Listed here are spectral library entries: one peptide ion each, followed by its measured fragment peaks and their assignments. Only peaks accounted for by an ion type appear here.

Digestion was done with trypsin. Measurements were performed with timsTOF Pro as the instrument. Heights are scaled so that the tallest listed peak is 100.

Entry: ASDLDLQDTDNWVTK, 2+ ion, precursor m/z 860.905
256.090 (I=18) b3-H2O
274.103 (I=21) b3
359.190 (I=7) a4
387.185 (I=12) b4
446.152 (I=9) int(DTDN)
472.200 (I=6) int(DLQD)
484.201 (I=9) b5-H2O
502.213 (I=82) b5
533.306 (I=11) y4
587.301 (I=12) a6
597.286 (I=11) b6-H2O
615.292 (I=40) b6
647.347 (I=30) y5
840.369 (I=8) b8-H2O
851.898 (I=12) precursor-H2O++
852.401 (I=34) precursor-NH3++
960.435 (I=6) y8-H2O
978.446 (I=100) y8
1088.482 (I=38) y9-H2O
1106.510 (I=99) y9
1219.599 (I=51) y10
1317.606 (I=6) y11-NH3
1334.621 (I=33) y11
1374.577 (I=8) b12
Posterior probability: 99%

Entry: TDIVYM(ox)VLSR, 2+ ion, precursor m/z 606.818
217.081 (I=4) b2
262.150 (I=2) y2
302.169 (I=1) a3
312.155 (I=1) b3-H2O
330.165 (I=10) b3
358.205 (I=4) y3-NH3
375.234 (I=7) y3
410.175 (I=2) int(VYM(ox))
474.301 (I=19) y4
509.238 (I=2) int(VYM(ox)V)
523.257 (I=3) int(IVYM(ox))
557.338 (I=25) y5-CH4SO
621.334 (I=20) y5
720.402 (I=100) y6-CH4SO
784.399 (I=73) y6
819.470 (I=78) y7-CH4SO
865.462 (I=2) y7-H2O
883.466 (I=42) y7
932.552 (I=17) y8-CH4SO
996.551 (I=11) y8
1047.586 (I=2) y9-CH4SO
1111.577 (I=2) y9
Posterior probability: 99%